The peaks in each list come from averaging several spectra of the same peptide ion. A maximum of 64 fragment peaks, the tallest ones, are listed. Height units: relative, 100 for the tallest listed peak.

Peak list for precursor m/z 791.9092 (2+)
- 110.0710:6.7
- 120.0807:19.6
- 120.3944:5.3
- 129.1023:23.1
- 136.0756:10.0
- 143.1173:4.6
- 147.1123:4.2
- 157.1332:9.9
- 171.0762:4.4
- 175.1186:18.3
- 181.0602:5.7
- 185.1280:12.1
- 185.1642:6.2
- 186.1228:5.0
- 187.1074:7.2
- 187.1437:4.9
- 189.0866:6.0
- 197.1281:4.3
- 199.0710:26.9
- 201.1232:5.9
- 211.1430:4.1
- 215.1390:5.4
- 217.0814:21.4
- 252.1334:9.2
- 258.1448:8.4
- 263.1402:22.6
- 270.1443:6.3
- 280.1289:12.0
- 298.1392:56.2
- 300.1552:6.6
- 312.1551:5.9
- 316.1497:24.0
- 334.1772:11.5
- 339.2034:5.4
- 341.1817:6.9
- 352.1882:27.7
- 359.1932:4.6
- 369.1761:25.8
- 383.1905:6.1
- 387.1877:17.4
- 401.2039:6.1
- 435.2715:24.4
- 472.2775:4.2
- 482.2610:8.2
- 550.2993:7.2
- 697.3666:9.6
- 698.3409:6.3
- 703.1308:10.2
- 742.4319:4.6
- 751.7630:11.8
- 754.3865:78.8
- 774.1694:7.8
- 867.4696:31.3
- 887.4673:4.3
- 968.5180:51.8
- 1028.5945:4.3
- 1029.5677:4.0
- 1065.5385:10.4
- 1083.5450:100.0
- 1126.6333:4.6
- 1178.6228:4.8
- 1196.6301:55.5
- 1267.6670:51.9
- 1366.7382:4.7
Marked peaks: 120.0807 (immonium F); 157.1332 (internal AL-CO); 175.1186 (y1); 185.1280 (internal AL); 187.1074 (internal SV); 187.1437 (internal TL-CO); 189.0866 (a2); 197.1281 (internal TL-H2O); 199.0710 (b2-H2O); 215.1390 (internal TL); 217.0814 (b2); 258.1448 (internal SVA); 298.1392 (b3-H2O); 300.1552 (internal ALD); 316.1497 (b3); 359.1932 (a4); 369.1761 (b4-H2O); 387.1877 (b4); 401.2039 (internal ALDT); 435.2715 (y3); 482.2610 (b5-H2O); 550.2993 (y4); 697.3666 (y5); 698.3409 (b7-H2O); 754.3865 (y6); 867.4696 (y7); 968.5180 (y8); 1065.5385 (y9-H2O); 1083.5450 (y9); 1178.6228 (y10-H2O); 1196.6301 (y10); 1267.6670 (y11); 1366.7382 (y12)
Best candidate: ESVALDTLGFDFLR
Match probability: 99%
PTMs: none
Chemical formula: C72H111N17O23
From protein: Amidophosphoribosyltransferase (purF, P0AG16)
Species: Escherichia coli
Order taken from the database: E1-S2, F12-L13

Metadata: The sample was obtained from Escherichia coli. The method of fragmentation was HCD.